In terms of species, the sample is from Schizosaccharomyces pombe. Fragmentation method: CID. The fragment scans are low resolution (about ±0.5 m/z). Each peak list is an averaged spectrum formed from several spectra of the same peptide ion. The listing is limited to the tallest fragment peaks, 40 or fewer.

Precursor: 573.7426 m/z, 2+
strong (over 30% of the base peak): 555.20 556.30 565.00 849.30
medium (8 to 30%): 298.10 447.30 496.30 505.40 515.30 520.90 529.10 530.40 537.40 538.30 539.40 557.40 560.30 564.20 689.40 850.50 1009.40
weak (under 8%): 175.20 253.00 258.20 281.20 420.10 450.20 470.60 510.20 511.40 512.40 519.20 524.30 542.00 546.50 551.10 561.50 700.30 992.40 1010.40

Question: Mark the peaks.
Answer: 175.20 y1, 447.30 y4, 560.30 y5, 689.40 y6, 849.30 y7, 1009.40 y8, 505.40 y8 2+, 298.10 b2, 700.30 b5, 992.40 y8-NH3, 496.30 y8-H2O 2+, 565.00 precursor-H2O 2+, 1010.40 y8 M+1

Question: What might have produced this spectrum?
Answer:
1. HC(+57.02)C(+57.02)EIGQSR: firm, 99%

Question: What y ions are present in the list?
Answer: y1, y4, y5, y6, y7 and y8.

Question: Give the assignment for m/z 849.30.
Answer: m/z 849.30 is y7: the last 7 residues (CEIGQSR), charge 1+.